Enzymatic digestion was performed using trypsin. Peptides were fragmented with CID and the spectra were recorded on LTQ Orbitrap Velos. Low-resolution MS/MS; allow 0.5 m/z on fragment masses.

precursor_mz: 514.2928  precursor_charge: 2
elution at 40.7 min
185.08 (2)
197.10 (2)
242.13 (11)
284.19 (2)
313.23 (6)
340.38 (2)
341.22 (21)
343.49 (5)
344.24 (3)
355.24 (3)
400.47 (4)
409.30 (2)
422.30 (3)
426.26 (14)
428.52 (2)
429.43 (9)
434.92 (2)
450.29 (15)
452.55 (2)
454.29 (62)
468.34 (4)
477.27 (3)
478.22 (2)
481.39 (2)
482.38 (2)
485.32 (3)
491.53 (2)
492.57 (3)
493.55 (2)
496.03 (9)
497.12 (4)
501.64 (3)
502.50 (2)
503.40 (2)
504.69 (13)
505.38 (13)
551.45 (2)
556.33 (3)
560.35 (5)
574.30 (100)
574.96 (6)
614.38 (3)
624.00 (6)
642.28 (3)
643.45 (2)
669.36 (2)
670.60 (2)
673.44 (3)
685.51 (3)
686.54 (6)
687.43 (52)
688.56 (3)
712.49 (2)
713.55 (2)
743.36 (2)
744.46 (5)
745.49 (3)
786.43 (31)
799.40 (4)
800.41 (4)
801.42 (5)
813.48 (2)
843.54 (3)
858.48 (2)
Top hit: GALVLPN(+0.98)GTGK [90%]
Modifications: deamidation on N7
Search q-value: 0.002
Precursor neutral mass: 1026.571 Da
Residues whose order the peaks leave open: G1-A2, N7-K11
Assigned peaks: b3 242.13; a4 313.23; b4 341.22; a5 426.26; y9++ 450.29; b5 454.29; y5 477.27; precursor-H2O++ 505.38; y6-H2O 556.33; y6 574.30; y7 687.43; y7 13C 688.56; y8 786.43